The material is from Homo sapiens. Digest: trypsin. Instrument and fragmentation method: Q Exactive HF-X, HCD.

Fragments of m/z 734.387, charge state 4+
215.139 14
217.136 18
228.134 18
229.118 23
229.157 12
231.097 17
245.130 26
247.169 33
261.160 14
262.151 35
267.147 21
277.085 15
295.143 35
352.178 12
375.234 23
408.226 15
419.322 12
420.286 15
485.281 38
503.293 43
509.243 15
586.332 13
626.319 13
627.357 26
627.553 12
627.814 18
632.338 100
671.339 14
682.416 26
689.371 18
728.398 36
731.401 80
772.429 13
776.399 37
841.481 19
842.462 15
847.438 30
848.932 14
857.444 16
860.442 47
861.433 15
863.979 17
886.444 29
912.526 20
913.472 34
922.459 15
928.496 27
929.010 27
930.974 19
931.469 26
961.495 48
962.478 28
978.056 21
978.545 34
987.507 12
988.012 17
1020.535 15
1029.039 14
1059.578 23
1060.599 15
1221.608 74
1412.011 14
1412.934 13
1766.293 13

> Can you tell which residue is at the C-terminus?
Arginine, R.

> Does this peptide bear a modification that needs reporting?
No, nothing to report.

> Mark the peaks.
262.151 → y2
375.234 → y3
485.281 → b4
503.293 → y4
627.814 → b11-NH3++
632.338 → y5
671.339 → b6
731.401 → y6
848.932 → b15-NH3++
857.444 → b15++
860.442 → y7
913.472 → b8
922.459 → b16-NH3++
930.974 → b16++
931.469 → b16++ 13C
961.495 → y8
987.507 → b17++
988.012 → b17++ 13C
1029.039 → b18-H2O++

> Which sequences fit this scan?
LKENADLEWTAVKQSFLTEVEQLSR
ID confidence: 99%
Also possible: none close

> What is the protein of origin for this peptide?
Interleukin-1 receptor-associated kinase 1 (IRAK1, P51617), residues 241 to 265.

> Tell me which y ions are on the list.
y2, y3, y4, y5, y6, y7 and y8.